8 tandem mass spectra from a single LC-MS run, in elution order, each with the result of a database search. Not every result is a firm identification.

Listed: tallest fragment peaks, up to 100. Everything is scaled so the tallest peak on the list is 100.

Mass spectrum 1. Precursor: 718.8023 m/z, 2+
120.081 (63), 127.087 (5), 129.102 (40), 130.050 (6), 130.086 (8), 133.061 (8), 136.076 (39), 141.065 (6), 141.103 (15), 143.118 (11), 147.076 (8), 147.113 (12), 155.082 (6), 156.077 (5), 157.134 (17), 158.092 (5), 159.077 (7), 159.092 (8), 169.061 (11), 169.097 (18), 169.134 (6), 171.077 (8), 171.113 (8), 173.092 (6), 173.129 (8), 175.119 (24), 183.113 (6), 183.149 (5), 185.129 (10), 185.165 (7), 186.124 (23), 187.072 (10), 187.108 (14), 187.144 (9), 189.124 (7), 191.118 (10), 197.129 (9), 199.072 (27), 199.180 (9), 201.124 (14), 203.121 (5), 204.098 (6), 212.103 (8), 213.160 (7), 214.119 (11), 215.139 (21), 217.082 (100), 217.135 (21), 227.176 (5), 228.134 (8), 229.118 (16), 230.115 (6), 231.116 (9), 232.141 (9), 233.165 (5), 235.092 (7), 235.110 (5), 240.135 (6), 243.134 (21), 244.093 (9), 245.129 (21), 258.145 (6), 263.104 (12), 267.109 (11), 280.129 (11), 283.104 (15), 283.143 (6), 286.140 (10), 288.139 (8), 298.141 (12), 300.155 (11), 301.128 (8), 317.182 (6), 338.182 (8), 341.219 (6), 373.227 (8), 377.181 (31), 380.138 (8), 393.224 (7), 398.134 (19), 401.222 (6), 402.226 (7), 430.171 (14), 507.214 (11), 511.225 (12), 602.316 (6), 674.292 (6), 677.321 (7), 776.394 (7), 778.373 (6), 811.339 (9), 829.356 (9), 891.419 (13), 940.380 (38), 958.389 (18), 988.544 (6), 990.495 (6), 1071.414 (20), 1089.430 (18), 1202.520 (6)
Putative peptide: EGNDLYHEMIES, likely, 75%
Measured neutral mass: 1435.590 Da
Assignments: 217.08 (y2-H2O) | 136.08 (immonium Y) | 940.38 (b8-H2O) | 1071.41 (b9-H2O) | 398.13 (b4-H2O) | 1089.43 (b9) | 958.39 (b8) | 283.10 (b3-H2O) | 430.17 (internal YHE) | 169.06 (b2-H2O) | 187.07 (b2) | 829.36 (b7) | 811.34 (b7-H2O) | 235.09 (y2) | 159.08 (a2) | 1202.52 (b10)

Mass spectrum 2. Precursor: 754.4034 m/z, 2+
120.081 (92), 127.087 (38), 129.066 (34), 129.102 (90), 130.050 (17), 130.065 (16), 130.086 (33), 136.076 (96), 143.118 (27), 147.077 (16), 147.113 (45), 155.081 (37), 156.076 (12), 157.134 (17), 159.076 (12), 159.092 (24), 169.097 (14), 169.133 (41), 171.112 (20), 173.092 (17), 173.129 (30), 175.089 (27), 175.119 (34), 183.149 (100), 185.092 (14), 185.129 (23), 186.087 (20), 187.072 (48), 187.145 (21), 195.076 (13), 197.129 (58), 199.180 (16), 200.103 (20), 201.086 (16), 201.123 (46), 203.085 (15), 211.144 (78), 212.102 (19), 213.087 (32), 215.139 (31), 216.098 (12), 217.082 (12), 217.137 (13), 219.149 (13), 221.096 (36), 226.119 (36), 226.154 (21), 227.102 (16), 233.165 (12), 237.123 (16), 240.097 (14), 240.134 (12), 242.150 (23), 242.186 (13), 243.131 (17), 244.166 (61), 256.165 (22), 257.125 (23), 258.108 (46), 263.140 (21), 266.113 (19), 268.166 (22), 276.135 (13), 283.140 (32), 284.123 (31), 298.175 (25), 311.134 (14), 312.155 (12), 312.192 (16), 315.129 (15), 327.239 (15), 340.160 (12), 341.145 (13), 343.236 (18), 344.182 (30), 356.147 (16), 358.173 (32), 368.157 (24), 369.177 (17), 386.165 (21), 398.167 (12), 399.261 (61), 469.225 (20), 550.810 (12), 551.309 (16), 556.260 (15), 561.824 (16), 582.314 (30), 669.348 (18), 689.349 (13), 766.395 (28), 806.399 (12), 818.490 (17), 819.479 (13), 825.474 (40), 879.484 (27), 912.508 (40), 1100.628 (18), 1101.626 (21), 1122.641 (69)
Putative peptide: AGAGEPLSPEELLPK, confident, 99%
Mods: none | Intensity explained: 21% | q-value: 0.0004 | Protein's organism: Mus musculus | Measured neutral mass: 1506.792 Da | Peptide ends: one end was not made by the enzyme
Assignments: 129.10 (y1-H2O) | 1122.64 (y10) | 244.17 (y2) | 147.11 (y1) | 912.51 (y8) | 825.47 (y7) | 129.07 (b2) | 130.09 (y1-NH3) | 358.17 (a5) | 368.16 (b5-H2O) | 257.13 (b4) | 386.17 (b5) | 226.15 (y2-H2O) | 200.10 (b3) | 561.82 (y10++)

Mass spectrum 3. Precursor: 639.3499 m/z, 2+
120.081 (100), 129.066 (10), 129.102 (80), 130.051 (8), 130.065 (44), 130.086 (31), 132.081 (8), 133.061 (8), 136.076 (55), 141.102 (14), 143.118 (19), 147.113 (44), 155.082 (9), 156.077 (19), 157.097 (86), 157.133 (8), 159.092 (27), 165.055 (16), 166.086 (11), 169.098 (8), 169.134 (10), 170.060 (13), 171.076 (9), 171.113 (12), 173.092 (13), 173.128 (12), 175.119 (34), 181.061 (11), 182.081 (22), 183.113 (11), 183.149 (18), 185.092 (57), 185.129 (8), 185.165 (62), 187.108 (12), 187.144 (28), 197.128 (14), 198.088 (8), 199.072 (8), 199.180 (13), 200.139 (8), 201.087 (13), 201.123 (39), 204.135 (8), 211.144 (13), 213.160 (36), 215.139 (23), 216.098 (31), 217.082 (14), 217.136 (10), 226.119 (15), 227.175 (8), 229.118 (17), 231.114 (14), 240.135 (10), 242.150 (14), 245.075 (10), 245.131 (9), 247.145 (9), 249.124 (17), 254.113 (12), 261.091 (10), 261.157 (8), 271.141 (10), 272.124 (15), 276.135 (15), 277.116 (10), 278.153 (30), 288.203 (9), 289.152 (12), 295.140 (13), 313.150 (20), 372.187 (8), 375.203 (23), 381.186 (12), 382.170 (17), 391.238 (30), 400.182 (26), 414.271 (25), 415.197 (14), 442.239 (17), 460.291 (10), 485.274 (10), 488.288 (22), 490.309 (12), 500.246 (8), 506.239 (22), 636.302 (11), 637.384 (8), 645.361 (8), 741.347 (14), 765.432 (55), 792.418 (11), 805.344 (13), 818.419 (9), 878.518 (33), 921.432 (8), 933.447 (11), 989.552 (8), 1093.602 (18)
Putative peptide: SPSQIGAFVLMK, confident, 99%
Mods: none | Intensity explained: 39% | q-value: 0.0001 | Protein's organism: Mus musculus | Measured neutral mass: 1276.685 Da | Peptide ends: one end was not made by the enzyme
Assignments: 120.08 (immonium F) | 157.10 (a2) | 129.10 (y1-H2O) | 185.09 (b2) | 765.43 (y7) | 147.11 (y1) | 878.52 (y8) | 130.09 (y1-NH3) | 278.15 (y2) | 391.24 (y3) | 400.18 (b4) | 375.20 (internal GAFV) | 313.15 (internal PSQ) | 1093.60 (y10) | 382.17 (b4-H2O) | 276.14 (internal GAF) | 272.12 (b3) | 242.15 (internal IGA) | 295.14 (internal PSQ-H2O) | 490.31 (y4) | 254.11 (b3-H2O) | 989.55 (y9-NH3) | 372.19 (a4)

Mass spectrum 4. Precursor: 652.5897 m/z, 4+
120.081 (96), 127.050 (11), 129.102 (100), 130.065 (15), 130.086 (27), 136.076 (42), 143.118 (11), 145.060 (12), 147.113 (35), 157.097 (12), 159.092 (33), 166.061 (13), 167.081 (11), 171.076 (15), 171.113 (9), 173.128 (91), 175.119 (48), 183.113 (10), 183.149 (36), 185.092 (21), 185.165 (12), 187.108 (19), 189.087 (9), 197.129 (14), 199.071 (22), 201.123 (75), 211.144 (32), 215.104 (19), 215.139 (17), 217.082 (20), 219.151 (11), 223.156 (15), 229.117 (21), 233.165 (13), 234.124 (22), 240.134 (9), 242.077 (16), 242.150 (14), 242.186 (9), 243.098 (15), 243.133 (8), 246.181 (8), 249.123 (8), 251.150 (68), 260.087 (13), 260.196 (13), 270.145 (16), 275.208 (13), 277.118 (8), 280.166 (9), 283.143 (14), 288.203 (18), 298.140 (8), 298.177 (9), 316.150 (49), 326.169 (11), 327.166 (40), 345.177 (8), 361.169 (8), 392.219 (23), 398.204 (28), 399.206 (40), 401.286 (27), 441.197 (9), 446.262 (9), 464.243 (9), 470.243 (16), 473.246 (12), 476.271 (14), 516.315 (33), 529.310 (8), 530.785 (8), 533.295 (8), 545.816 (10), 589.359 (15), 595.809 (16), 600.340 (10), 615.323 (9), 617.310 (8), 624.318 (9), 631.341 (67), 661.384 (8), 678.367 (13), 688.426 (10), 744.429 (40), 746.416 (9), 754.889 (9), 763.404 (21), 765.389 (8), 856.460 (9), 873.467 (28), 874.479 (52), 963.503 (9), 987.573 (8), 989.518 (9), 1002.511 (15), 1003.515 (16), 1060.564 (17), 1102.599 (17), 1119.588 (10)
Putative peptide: unassigned
Measured neutral mass: 2606.330 Da

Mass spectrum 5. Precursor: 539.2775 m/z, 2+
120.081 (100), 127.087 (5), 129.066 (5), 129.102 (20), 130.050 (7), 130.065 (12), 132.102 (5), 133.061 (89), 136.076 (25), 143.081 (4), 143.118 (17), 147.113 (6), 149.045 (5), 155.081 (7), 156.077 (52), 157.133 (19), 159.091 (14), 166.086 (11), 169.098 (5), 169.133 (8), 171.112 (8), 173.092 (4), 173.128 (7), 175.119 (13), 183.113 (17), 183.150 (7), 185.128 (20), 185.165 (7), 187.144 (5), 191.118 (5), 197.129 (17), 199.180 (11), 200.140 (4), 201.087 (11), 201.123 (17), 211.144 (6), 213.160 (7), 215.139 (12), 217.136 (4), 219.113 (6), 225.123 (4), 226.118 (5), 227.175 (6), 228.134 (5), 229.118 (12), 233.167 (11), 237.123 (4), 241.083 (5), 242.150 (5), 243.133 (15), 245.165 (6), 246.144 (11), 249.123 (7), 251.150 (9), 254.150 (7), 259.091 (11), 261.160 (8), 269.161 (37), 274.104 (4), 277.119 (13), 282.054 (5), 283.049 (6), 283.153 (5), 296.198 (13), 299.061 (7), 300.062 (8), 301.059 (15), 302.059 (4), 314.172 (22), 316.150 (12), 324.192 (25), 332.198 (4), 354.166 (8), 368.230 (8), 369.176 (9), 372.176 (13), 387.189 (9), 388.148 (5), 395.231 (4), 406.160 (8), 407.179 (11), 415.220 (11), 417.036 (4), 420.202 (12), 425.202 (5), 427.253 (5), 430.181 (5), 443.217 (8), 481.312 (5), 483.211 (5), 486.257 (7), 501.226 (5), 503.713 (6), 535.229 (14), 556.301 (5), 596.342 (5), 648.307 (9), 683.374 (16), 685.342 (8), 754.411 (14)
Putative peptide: LAELEEFIN, confident, 99%
Mods: none | Intensity explained: 30% | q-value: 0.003 | Measured neutral mass: 1076.540 Da | Peptide ends: one end was not made by the enzyme
Assignments: 120.08 (immonium F) | 133.06 (y1) | 314.17 (b3) | 185.13 (b2) | 157.13 (a2) | 372.18 (internal ELE) | 229.12 (y2-NH3) | 246.14 (y2) | 685.34 (b6) | 406.16 (internal EEF) | 354.17 (internal ELE-H2O) | 443.22 (internal AELE) | 388.15 (internal EEF-H2O) | 556.30 (b5) | 427.25 (b4) | 228.13 (y2-H2O)

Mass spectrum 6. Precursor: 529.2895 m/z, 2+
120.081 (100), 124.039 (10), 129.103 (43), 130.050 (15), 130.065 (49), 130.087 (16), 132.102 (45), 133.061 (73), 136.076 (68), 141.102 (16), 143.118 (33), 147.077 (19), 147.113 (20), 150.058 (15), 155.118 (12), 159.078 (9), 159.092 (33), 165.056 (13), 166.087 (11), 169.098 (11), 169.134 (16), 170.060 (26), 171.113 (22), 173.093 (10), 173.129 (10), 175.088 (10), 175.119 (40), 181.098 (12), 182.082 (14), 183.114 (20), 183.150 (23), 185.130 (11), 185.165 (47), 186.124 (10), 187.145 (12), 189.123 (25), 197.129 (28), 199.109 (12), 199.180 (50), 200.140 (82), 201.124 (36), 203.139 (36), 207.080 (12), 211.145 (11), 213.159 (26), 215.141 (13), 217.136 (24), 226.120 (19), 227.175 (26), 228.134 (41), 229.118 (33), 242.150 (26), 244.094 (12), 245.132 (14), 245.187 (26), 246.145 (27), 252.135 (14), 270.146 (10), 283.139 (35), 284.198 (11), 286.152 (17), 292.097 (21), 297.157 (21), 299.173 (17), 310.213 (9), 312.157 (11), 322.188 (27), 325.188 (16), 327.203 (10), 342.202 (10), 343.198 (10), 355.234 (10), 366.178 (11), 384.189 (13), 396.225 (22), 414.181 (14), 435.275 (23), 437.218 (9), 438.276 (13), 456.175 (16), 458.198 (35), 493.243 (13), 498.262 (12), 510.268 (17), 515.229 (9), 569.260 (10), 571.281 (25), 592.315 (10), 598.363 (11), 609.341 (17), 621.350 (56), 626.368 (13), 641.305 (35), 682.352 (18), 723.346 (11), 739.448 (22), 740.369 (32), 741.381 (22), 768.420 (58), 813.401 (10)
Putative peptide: NIANPTAMLL, likely, 75%
Measured neutral mass: 1056.564 Da
Assignments: 200.14 (a2) | 132.10 (y1) | 228.13 (b2) | 227.18 (y2-H2O) | 245.19 (y2) | 682.35 (b7) | 299.17 (b3) | 510.27 (b5) | 493.24 (b5-NH3) | 813.40 (b8)

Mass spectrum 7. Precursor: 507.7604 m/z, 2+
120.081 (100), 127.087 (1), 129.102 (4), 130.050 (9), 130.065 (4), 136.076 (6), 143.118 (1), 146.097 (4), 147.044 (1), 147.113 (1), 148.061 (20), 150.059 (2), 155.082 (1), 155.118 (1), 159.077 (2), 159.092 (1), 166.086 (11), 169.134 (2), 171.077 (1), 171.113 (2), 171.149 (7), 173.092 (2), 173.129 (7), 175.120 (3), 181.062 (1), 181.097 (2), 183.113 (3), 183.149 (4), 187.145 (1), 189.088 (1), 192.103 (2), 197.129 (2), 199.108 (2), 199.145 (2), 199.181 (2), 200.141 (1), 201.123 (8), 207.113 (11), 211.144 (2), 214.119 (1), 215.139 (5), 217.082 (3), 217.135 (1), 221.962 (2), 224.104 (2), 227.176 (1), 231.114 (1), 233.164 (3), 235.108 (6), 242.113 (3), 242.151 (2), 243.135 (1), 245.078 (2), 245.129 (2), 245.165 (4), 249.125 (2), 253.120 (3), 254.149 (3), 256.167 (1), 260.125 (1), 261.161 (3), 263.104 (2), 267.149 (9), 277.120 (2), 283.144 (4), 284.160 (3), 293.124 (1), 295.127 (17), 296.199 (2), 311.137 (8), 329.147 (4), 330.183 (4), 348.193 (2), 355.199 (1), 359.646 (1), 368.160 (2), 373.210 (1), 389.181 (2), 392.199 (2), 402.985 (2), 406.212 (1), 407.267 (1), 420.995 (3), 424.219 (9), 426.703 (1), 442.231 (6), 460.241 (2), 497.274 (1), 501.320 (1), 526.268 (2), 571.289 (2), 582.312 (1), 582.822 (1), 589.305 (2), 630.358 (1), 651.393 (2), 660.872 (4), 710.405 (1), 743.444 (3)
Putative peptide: ISATSIFFE, confident, 98%
Mods: none | Intensity explained: 50% | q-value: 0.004 | Measured neutral mass: 1013.506 Da | Peptide ends: one end was not made by the enzyme
Assignments: 120.08 (immonium F) | 148.06 (y1) | 295.13 (y2) | 130.05 (y1-H2O) | 201.12 (b2) | 173.13 (a2) | 442.23 (b5-H2O) | 330.18 (internal SIF-H2O) | 183.11 (b2-H2O) | 233.16 (internal IF-CO) | 254.15 (b3-H2O) | 242.11 (internal SAT-H2O) | 261.16 (internal IF) | 348.19 (internal SIF) | 277.12 (y2-H2O) | 173.09 (internal AT) | 159.08 (internal SA) | 460.24 (b5) | 260.13 (internal SAT) | 373.21 (b4) | 171.08 (internal TS-H2O) | 189.09 (internal TS) | 355.20 (b4-H2O) | 155.08 (internal AT-H2O)

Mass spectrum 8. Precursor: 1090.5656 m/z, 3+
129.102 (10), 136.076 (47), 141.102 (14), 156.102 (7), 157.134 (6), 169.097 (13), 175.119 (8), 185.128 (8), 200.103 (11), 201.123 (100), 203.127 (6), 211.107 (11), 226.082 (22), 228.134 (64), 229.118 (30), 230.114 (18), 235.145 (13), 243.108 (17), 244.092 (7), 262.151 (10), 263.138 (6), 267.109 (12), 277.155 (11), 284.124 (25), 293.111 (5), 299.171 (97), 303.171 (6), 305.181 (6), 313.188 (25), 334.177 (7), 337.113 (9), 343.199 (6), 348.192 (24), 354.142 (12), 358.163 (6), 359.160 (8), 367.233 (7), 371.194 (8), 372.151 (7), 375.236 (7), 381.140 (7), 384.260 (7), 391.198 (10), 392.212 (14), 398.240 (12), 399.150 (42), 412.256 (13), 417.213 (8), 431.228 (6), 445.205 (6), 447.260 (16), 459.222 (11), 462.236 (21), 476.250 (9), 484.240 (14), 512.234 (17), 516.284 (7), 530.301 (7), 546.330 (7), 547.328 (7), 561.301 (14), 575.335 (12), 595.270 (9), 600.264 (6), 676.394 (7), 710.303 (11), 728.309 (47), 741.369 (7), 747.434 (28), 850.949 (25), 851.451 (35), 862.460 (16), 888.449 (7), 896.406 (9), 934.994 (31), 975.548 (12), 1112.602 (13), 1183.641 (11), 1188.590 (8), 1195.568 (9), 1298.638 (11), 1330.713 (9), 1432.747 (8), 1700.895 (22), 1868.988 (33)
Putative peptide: VQAIYVPADDLTDPAPATTFAHLDATTVLSR, confident, 99%
Mods: none | Intensity explained: 51% | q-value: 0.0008 | Protein's organism: Mus musculus | Measured neutral mass: 3268.675 Da | Peptide ends: one end was not made by the enzyme
Assignments: 299.17 (b3) | 228.13 (b2) | 136.08 (immonium Y) | 399.15 (internal PADD) | 851.45 (y16++ isotope) | 1868.99 (y18) | 934.99 (y18++) | 747.43 (y7) | 313.19 (internal QAI) | 284.12 (internal PAD) | 850.95 (y16++) | 348.19 (internal AIY) | 1700.90 (y16) | 512.23 (internal PADDL) | 447.26 (internal AIYV) | 862.46 (y8) | 412.26 (b4) | 1112.60 (y10) | 975.55 (y9) | 211.11 (b2-NH3) | 1298.64 (y25++) | 1183.64 (y11) | 262.15 (y2) | 476.25 (internal QAIY) | 1330.71 (y12) | 175.12 (y1) | 371.19 (internal PATT) | 384.26 (a4) | 375.24 (y3) | 676.39 (y6) | 431.23 (internal YVPA)

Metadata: Source species: Mus musculus. Protease used: trypsin. Which instrument and fragmentation? Q Exactive HF and HCD.